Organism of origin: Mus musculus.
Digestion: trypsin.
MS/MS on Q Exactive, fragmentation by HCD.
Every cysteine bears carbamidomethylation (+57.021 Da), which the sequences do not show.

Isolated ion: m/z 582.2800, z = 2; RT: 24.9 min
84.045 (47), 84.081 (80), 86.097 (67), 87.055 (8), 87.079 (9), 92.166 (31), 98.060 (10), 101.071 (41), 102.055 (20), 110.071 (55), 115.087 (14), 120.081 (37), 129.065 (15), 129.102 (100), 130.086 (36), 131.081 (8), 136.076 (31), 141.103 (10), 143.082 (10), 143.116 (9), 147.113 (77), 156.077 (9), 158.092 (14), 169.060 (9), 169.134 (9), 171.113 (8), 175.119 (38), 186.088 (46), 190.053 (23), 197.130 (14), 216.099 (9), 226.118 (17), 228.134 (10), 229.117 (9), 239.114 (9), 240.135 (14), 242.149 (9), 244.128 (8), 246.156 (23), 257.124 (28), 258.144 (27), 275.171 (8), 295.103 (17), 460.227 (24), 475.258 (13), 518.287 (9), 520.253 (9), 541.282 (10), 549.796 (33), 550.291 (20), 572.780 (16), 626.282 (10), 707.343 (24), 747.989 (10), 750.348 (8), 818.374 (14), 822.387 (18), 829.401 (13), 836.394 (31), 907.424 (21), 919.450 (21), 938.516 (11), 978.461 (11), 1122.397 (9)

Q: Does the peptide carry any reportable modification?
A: Modifications to report: none.

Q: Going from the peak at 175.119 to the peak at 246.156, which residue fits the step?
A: It works out to 71.037, which fits alanine (A) (residue mass 71.037).

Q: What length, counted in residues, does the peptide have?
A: Length: 12 residues.

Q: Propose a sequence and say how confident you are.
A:
1. ANAAETMSAAAR | 99%

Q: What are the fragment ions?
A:
* 84.045 = imm E-H2O
* 87.055 = imm N
* 102.055 = imm E
* 158.092 = a2
* 169.060 = b2-NH3
* 175.119 = y1
* 186.088 = b2
* 239.114 = b3-H2O
* 246.156 = y2
* 257.124 = b3
* 475.258 = y5
* 707.343 = y7
* 818.374 = y8-H2O
* 836.394 = y8
* 907.424 = y9
* 978.461 = y10

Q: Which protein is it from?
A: Gamma-aminobutyric acid receptor subunit alpha-4 (Gabra4, Q9D6F4), residues 438 to 449.